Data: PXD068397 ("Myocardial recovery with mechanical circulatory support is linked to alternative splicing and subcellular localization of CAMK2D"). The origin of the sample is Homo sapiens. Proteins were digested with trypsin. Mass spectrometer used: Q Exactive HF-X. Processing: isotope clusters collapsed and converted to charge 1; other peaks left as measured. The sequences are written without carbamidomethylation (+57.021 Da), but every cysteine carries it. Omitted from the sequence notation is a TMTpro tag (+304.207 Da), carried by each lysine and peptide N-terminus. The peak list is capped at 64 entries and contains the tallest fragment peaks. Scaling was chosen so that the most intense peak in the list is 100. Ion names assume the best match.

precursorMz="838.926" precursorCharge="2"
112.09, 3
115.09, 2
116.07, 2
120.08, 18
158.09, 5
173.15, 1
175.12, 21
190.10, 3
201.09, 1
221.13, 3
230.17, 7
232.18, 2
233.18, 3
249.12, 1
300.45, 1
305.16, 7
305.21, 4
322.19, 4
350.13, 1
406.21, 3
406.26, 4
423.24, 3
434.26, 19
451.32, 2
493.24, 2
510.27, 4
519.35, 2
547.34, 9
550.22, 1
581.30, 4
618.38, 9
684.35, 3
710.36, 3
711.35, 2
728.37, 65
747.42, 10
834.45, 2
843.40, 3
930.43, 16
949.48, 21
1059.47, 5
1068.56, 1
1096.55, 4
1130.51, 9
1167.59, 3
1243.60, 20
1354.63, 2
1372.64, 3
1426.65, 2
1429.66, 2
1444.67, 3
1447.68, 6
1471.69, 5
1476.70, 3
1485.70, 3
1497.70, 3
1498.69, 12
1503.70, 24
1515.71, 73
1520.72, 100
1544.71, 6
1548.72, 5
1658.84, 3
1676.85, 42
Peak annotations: 728.37 y6 | 1676.85 precursor | 949.48 b6 | 175.12 y1 | 1243.60 y11 | 434.26 b1 | 120.08 imm. F | 930.43 y8 | 747.42 b4 | 618.38 b3 | 547.34 b2 | 1130.51 y10 | 305.16 y2-NH3 | 1059.47 y9 | 158.09 y1-NH3 | 1096.55 b7 | 406.26 a1 | 581.30 y5 | 305.21 whole tag | 322.19 y2 | 510.27 y4 | 1167.59 b8 | 843.40 y7 | 221.13 internal-TF-CO | 112.09 imm. R-NH3 | 710.36 y6-H2O | 423.24 y3 | 406.21 y3-NH3 | 493.24 y4-NH3 | 519.35 a2 | 834.45 b5 | 711.35 y6-NH3 | 249.12 internal-TF | 350.13 internal-SDF | 1068.56 a7 | 201.09 internal-AE
Sequence: ELAESDFASTFR
Estimated probability: 99%
Other candidates: none
Elemental formula: C68[13C]7H114N16[15N]2O25 | Theoretical neutral mass: 1675.8378 Da | Explained intensity: 54% | Backbone bonds with an ion: 11 of 11 | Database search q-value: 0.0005 | Protein: COP9 signalosome complex subunit 7a (COPS7A, Q9UBW8) | Neutral mass: 1675.837 Da | Stretches of unproven order: none